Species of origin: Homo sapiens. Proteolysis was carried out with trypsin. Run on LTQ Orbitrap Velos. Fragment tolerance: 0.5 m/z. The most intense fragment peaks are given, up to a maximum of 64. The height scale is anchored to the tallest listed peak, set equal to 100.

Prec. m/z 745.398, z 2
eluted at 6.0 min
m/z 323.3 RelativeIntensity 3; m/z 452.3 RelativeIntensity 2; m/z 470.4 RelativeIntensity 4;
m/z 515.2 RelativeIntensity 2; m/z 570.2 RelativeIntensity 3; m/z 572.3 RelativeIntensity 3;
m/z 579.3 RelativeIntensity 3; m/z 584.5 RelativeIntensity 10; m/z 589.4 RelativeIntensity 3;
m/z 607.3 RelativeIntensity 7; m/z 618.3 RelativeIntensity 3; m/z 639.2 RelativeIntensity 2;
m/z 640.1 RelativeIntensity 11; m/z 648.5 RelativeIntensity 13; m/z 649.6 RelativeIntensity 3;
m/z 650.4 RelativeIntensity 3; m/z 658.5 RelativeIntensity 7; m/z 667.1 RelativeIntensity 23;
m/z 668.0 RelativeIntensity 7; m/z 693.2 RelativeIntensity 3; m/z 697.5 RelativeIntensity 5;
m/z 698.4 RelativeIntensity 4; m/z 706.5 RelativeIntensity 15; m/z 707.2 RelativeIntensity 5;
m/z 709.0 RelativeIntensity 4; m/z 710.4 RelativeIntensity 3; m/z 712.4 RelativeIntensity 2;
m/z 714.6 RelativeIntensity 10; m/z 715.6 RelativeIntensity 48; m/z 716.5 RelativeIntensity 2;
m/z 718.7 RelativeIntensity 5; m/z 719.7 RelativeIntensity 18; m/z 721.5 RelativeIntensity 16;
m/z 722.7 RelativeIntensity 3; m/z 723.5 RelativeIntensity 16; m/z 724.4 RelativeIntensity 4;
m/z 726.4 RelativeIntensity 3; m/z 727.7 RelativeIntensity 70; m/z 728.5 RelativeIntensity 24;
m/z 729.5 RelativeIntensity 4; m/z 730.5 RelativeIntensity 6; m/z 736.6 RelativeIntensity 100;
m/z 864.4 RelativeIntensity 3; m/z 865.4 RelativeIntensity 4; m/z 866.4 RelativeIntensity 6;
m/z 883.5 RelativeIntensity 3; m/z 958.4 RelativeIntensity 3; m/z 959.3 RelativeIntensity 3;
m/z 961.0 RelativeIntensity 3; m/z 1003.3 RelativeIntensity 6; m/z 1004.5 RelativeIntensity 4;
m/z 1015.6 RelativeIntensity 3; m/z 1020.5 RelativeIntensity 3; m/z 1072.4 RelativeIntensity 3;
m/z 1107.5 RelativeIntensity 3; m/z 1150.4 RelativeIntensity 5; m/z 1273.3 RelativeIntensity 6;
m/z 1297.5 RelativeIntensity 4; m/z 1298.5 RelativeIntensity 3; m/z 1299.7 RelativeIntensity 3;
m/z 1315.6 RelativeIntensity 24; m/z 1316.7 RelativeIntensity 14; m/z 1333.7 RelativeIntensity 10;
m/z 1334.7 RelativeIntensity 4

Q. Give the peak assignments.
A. 736.6 = prec-H2O^2; 1315.6 = b12; 1316.7 = b12 iso1; 648.5 = y11^2; 584.5 = y10^2; 607.3 = b5; 866.4 = y8-NH3; 470.4 = b4; 883.5 = y8; 1072.4 = b10; 1015.6 = b9; 589.4 = b5-H2O; 579.3 = a5; 958.4 = b8; 1020.5 = y9; 726.4 = b6-H2O; 515.2 = y5-NH3; 452.3 = b4-H2O

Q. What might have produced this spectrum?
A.
* GHKFHHTIGGSRR (prob. 99%)

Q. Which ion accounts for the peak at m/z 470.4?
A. The ion observed at m/z 470.4 is b4. It represents the first 4 residues (GHKF), charge 1+.

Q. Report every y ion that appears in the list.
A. y8, y9, y10 and y11.